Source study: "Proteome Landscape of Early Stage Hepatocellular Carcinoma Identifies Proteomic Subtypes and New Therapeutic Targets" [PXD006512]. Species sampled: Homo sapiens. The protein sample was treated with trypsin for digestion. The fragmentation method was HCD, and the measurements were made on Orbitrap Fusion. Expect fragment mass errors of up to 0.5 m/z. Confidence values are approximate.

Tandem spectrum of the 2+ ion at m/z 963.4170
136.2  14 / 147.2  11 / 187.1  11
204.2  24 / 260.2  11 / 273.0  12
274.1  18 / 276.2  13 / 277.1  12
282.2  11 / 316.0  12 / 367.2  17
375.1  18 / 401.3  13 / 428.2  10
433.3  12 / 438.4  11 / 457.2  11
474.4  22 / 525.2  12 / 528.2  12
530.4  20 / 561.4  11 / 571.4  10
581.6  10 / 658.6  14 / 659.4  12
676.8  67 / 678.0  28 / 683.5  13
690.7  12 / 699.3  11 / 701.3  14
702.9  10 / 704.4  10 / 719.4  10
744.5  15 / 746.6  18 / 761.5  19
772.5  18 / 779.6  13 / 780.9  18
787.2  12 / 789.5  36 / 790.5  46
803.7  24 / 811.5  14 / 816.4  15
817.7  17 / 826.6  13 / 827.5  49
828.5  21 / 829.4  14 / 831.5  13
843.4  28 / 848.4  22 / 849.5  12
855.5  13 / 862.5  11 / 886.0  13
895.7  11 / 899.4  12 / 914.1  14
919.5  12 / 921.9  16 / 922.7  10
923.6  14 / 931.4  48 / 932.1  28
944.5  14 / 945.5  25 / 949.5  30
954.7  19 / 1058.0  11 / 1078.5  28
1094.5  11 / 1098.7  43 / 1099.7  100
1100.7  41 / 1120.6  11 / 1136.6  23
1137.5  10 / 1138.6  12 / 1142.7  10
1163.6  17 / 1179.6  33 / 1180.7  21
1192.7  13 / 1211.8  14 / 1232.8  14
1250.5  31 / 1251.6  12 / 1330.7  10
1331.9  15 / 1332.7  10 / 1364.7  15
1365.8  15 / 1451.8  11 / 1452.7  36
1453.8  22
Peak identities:
y1 +K 147.2
y2 +I 260.2
y6 704.4
y7 +G 761.5
y9 +TS 949.5
y11 +TE 1179.6
y12 +A 1250.5
y13^2 +N[+0.9840] 683.5
y14 +S 1452.7
b2 +EG 187.1
b3 +E 316.0
b6 +SAS 561.4
b7-NH3 659.4
a4 375.1
y8 or b9 848.4
b11 or y10 1078.5
prec-H2O^2 954.7
y11 13C 1180.7
y12 13C 1251.6
y14 13C 1453.8
Candidate: EGESASN[+0.9840]ATETSGPDMTIK
Estimated confidence: good, 95%
Elemental formula: C76H124N20O36S
Theoretical neutral mass: 1924.8208 Da
Explained intensity: 21%
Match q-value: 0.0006
Source protein: PALM2-AKAP2 fusion protein (PALM2AKAP2, Q9Y2D5)
Location: 176-194
Species: Homo sapiens